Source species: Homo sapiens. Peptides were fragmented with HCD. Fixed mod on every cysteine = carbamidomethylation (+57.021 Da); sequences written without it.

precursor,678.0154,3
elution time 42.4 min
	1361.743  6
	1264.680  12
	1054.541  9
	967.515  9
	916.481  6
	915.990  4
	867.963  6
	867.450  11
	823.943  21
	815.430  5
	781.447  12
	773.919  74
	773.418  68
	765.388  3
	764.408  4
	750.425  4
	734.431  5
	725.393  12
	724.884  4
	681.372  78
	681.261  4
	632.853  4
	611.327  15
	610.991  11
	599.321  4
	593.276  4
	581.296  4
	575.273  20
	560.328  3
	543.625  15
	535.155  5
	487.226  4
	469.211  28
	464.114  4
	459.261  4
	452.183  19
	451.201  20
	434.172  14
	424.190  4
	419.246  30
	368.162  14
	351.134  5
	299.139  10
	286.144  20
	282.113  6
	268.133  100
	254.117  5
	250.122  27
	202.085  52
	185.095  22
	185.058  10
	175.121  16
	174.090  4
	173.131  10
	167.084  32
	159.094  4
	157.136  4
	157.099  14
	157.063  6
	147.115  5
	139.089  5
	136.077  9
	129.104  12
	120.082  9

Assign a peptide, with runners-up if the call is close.
SNPSTPSPPLSADSFKPFR
Confidence: 0.99
Could also be: nothing close

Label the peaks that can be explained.
mz,ion
120.082,imm(F)
157.099,PS-CO internal
167.084,PS-H2O internal
174.090,a2
175.121,y1
185.058,b2-NH3
185.095,PS internal
202.085,b2
268.133,PST-H2O internal
282.113,b3-NH3
286.144,PST internal
299.139,b3
368.162,b4-H2O
419.246,y3
469.211,b5-H2O
487.226,b5
610.991,y17+++
611.327,y17+++ M+1
632.853,y11++
681.372,y12++
724.884,y13++
773.418,y14++
773.919,y14++ M+1
781.447,y6
815.430,y15-NH3++
823.943,y15++
867.450,y16++
915.990,y17++
967.515,y8
1054.541,y9
1264.680,y11
1361.743,y12